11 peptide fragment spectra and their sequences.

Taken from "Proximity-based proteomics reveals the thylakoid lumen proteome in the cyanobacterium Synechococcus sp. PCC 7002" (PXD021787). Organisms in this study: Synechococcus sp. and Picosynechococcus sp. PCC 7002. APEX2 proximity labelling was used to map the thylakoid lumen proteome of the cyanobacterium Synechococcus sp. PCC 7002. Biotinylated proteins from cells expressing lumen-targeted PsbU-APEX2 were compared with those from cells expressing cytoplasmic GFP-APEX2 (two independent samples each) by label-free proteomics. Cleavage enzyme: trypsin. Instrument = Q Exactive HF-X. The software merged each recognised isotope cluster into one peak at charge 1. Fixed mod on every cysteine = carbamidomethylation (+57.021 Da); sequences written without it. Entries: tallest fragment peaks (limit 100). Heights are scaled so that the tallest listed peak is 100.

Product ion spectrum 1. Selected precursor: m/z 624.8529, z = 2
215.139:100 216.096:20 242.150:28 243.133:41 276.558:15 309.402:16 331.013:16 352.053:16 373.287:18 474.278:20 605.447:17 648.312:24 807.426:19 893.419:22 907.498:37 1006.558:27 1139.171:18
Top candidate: ELVSFYHLLK [0.90]
Modified residues: none; Monoisotopic mass: 1247.6914 Da; Intensity explained: 49%; Measured neutral mass: 1247.691 Da
Assigned peaks:
215.14,a2
243.13,b2
373.29,y3
907.50,y7
1006.56,y8

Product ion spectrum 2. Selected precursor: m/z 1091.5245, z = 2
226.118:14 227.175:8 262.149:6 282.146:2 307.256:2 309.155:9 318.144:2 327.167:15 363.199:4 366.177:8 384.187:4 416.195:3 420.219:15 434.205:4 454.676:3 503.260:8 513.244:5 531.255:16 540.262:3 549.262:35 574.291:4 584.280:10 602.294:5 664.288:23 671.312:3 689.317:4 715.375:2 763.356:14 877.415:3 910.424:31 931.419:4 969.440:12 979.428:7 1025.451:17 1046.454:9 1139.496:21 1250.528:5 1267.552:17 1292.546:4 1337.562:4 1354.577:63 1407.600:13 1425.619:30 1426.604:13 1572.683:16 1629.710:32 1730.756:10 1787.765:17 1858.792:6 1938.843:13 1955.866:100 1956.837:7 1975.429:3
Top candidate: LIPAGTGFASQNDFVDEGTSR [0.99]
Modified residues: none; Monoisotopic mass: 2181.0338 Da; Intensity explained: 81%; Measured neutral mass: 2181.034 Da
Assigned peaks:
226.12,int. PAG
227.18,b2
262.15,y2
327.17,int. PAGT
363.20,y3
384.19,int. PAGTG
420.22,y4
434.21,int. FASQ
531.26,y5-H2O
549.26,y5
664.29,y6
763.36,y7
910.42,y8
969.44,y19-H2O^2
1025.45,y9
1139.50,y10
1250.53,y11-NH3
1267.55,y11
1337.56,y12-NH3
1354.58,y12
1407.60,y13-H2O
1425.62,y13
1572.68,y14
1629.71,y15
1730.76,y16
1787.77,y17
1938.84,y19-NH3
1955.87,y19

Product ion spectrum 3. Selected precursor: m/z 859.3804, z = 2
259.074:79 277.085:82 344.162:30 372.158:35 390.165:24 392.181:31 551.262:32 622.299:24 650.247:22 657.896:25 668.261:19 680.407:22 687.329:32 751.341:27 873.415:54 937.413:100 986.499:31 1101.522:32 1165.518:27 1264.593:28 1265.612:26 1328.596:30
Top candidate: EM[Oxidation]IYDLWEAATGM[Oxidation]R [0.99]
Modified residues: oxidation on M2 and oxidation on M13; Monoisotopic mass: 1716.7487 Da; Intensity explained: 69%; Measured neutral mass: 1716.746 Da
Assigned peaks:
259.07,b2-H2O
277.09,b2
372.16,b3-H2O
390.17,b3
392.18,int. IYD
551.26,y5
622.30,y6
650.25,b5-H2O
668.26,b5
751.34,y7
937.41,y8
1165.52,y10
1264.59,y11-CH4SO
1328.60,y11

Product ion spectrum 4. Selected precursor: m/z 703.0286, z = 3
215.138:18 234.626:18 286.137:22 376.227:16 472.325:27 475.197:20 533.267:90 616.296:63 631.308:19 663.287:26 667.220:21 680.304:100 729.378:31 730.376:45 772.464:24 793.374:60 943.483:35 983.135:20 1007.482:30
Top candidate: VADIM[Oxidation]AILGSIDVIM[Oxidation]GSVDR [0.90]
Modified residues: oxidation on M5 and oxidation on M15; Monoisotopic mass: 2106.0701 Da; Intensity explained: 60%; Measured neutral mass: 2106.064 Da
Assigned peaks:
286.14,b3
533.27,y5
663.29,y6-NH3
680.30,y6
730.38,b7
793.37,y7
943.48,y9-CH4SO
1007.48,y9

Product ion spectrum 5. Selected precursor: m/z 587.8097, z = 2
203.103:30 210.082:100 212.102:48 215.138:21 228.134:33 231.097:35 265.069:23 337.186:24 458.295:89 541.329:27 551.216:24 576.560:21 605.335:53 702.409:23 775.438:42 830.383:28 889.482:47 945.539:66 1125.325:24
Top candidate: TSPNGIM[Oxidation]PTLK [0.90]
Modified residues: oxidation on M7; Monoisotopic mass: 1173.6064 Da; Intensity explained: 30%; Measured neutral mass: 1173.605 Da
Assigned peaks:
458.30,y4
605.34,y5
775.44,y7
889.48,y8

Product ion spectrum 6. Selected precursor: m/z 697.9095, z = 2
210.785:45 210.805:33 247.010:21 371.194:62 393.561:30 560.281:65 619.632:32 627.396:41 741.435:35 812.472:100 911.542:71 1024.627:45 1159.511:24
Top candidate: AVEALVANPNIKR [0.90]
Modified residues: none; Monoisotopic mass: 1393.8041 Da; Intensity explained: 59%; Measured neutral mass: 1393.804 Da
Assigned peaks:
371.19,b4
627.40,y5
741.44,y6
812.47,y7
911.54,y8
1024.63,y9

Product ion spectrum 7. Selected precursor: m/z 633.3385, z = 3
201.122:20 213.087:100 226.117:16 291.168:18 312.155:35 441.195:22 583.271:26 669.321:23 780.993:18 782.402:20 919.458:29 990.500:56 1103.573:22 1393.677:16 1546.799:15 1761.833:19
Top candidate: IVPDVEAAIAHINTYGSK [0.90]
Modified residues: none; Monoisotopic mass: 1896.9945 Da; Intensity explained: 55%; Measured neutral mass: 1896.994 Da
Assigned peaks:
291.17,y3
312.16,int. VPD
441.20,int. PDVE
583.27,int. PDVEAA
669.32,y6
782.40,y7
919.46,y8
990.50,y9
1103.57,y10

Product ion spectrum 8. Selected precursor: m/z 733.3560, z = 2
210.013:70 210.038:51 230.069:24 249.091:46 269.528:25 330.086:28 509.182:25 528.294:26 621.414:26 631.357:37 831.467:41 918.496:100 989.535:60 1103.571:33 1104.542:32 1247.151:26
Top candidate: M[Oxidation]TNNASSIVTNAAR [0.90]
Modified residues: oxidation on M1; Monoisotopic mass: 1464.6991 Da; Intensity explained: 49%; Measured neutral mass: 1464.697 Da
Assigned peaks:
249.09,b2
631.36,y6
831.47,y8
918.50,y9
989.54,y10
1103.57,y11

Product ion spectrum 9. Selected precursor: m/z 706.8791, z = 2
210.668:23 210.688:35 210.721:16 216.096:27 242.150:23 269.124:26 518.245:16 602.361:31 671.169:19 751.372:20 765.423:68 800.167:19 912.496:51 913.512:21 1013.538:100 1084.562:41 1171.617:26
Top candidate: IGASATFYGTAVVR [0.90]
Modified residues: none; Monoisotopic mass: 1411.7460 Da; Intensity explained: 65%; Measured neutral mass: 1411.744 Da
Assigned peaks:
216.10,int. GAS
242.15,b3
602.36,y6
765.42,y7
912.50,y8
1013.54,y9
1084.56,y10
1171.62,y11

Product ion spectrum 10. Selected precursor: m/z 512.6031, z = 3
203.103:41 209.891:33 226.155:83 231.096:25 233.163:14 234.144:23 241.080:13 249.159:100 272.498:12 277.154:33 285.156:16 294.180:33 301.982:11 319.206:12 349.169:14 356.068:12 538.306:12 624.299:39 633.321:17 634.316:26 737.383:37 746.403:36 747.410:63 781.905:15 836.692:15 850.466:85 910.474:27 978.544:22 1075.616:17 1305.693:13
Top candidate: TTEEPKLIDNTFK [0.99]
Modified residues: none; Monoisotopic mass: 1534.7879 Da; Intensity explained: 33%; Measured neutral mass: 1534.787 Da
Assigned peaks:
203.10,b2
277.15,y2-NH3
294.18,y2
538.31,y9^2
624.30,y5
737.38,y6
850.47,y7
1075.62,y9

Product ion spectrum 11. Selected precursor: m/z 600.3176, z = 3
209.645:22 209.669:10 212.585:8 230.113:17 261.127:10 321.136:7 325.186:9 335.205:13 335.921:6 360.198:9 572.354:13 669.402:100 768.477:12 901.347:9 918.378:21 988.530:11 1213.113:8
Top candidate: LM[Oxidation]VEDGQEIVPGAVVAR [0.90]
Modified residues: oxidation on M2; Monoisotopic mass: 1797.9295 Da; Intensity explained: 69%; Measured neutral mass: 1797.931 Da
Assigned peaks:
261.13,b2
325.19,int. VPGA
335.21,y7^2
360.20,b3
572.35,y6
669.40,y7
768.48,y8
901.35,b8-NH3
918.38,b8